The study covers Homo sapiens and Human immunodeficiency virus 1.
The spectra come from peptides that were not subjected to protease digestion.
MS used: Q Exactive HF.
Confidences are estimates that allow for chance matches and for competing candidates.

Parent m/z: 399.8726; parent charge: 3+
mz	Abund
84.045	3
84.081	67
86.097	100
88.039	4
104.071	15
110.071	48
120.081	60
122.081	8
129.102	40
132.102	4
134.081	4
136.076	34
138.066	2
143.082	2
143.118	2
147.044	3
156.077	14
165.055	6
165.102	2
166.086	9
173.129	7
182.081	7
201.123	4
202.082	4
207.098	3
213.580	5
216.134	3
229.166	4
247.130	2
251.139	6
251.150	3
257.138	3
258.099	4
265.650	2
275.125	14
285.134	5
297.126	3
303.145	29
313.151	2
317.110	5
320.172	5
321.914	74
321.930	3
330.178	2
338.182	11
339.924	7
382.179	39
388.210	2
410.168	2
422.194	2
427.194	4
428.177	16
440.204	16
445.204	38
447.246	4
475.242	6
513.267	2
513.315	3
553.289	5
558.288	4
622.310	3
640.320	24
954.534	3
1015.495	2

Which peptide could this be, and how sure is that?
1) KSNDISIHHF [very high, 99%]

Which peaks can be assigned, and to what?
86.097 = immonium L/I | 84.081 = immonium K-NH3 | 120.081 = immonium F | 110.071 = immonium H | 445.204 = b4 | 303.145 = y2 | 640.320 = y5 | 428.177 = b4-NH3 | 440.204 = y3 | 275.125 = int HH | 338.182 = int SIH | 166.086 = y1 | 173.129 = int IS-CO | 475.242 = int SIHH | 285.134 = y2-H2O | 317.110 = int SND | 553.289 = y4 | 320.172 = int SIH-H2O | 427.194 = b4-H2O | 201.123 = int IS | 88.039 = immonium D | 558.288 = b5 | 202.082 = int SN | 251.150 = int IH | 622.310 = y5-H2O | 216.134 = b2 | 247.130 = int HH-CO | 1015.495 = b9-NH3 | 422.194 = y3-H2O | 313.151 = b3-NH3 | 330.178 = b3 | 388.210 = int IHH